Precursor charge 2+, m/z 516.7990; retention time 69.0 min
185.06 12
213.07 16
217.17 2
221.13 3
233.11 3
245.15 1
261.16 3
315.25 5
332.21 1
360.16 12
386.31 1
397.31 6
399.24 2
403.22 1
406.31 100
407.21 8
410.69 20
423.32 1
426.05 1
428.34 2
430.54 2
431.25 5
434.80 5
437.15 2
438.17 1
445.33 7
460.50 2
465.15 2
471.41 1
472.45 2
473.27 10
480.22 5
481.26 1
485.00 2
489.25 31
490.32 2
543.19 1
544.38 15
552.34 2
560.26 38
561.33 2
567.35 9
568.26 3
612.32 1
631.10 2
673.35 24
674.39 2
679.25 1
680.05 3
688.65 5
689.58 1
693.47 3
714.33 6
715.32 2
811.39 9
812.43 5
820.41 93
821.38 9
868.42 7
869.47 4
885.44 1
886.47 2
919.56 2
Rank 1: IVFIAPMNK [99%]
Molecular formula: C49H81N11O11S; Monoisotopic mass: 1031.5838 Da; Protein match: Lipase-esterase (lip3, Q601F4); Position in protein: 122-130; Protein's organism: Mesomycoplasma hyopneumoniae; Observed mass: 1031.583 Da; Order taken from the database: P6-M7, N8-K9
Annotation: 820.41 y7, 560.26 y5, 489.25 y4, 673.35 y6, 410.69 y7^2+, 213.07 b2, 544.38 b5, 360.16 b3, 185.06 a2, 473.27 b4, 821.38 y7 13C, 868.42 b8-H2O, 445.33 a4, 261.16 y2, 919.56 y8, 674.39 y6 13C, 490.32 y4 13C, 561.33 y5 13C

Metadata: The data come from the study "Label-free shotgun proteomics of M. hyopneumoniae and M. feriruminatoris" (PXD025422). The study's record names Mesomycoplasma hyopneumoniae 232 and Mycoplasma feriruminatoris. Experimental condition: strain: 232; material: cells; medium: Hayflick medium without glucose with 0.5% sodium pyruvate; time: 48 h growth. Proteins were subjected to digestion with trypsin. Instrument: LTQ Orbitrap Velos; fragmentation: CID. Fragments were measured at unit resolution, so match them within 0.5 m/z.